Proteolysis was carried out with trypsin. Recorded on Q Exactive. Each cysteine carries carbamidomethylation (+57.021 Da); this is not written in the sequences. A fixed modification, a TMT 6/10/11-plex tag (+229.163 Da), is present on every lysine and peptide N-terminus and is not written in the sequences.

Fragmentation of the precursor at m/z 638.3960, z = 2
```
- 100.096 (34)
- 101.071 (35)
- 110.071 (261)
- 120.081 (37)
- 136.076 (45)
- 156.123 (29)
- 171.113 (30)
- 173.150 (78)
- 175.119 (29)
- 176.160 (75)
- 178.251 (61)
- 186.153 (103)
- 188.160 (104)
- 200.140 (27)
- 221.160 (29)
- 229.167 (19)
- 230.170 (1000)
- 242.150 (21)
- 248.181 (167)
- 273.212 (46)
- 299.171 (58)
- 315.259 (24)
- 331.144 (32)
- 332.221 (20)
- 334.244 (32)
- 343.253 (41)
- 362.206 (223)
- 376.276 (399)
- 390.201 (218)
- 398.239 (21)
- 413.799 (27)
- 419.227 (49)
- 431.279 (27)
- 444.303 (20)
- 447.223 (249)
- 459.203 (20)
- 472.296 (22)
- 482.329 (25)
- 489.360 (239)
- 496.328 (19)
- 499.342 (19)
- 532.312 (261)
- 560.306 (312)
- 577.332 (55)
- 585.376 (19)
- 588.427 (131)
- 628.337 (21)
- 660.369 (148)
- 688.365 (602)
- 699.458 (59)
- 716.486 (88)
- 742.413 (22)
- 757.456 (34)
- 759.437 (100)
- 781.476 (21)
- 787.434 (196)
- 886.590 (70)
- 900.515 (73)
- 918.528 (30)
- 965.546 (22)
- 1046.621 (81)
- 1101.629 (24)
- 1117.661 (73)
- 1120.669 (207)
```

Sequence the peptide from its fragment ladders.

The neutral mass is 1274.777 Da for the 2+ precursor at m/z 638.3960.

y series | from C-terminus | start H2O + H+ (19.018):
y1 376.276: +357.258 = K(+229.16)
y2 489.360: +113.084 = L/I
y3 588.427: +99.067 = V
y4 716.486: +128.059 = Q
y6 886.590: +170.104 = a gap that fits A + V, or G + L/I (order open)
Beyond the last y ion, up to the whole peptide (MH+): 389.19 = C(+57.02) with the terminal +229.16

Starting from a proton (1.007), the b series reads from the N-terminus:
b1 390.201: +389.194 = C(+57.02) with the terminal +229.16
b2 447.223: +57.022 = G
b3 560.306: +113.083 = L/I
b4 688.365: +128.059 = Q
b5 787.434: +99.069 = V
b6 900.515: +113.081 = L/I
From the last b ion to the whole peptide (MH+, less water): 357.26 = K(+229.16)

The peptide comes out as CGLQVLK, calculated mass 1274.779 Da. Caveat: nothing in these steps tells L from I.

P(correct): 0.99
Assigned peaks:
mz,ion
230.170,cleaved tag
688.365,b4
376.276,y1
560.306,b3
532.312,a3
447.223,b2
489.360,y2
362.206,a1
390.201,b1
787.434,b5
660.369,a4
588.427,y3
759.437,a5
716.486,y4
900.515,b6
886.590,y6
699.458,y4-17
299.171,int(GLQ)
419.227,a2
101.071,Imm-Q
171.113,int(GL)
242.150,int(LQ)
398.239,int(GLQV)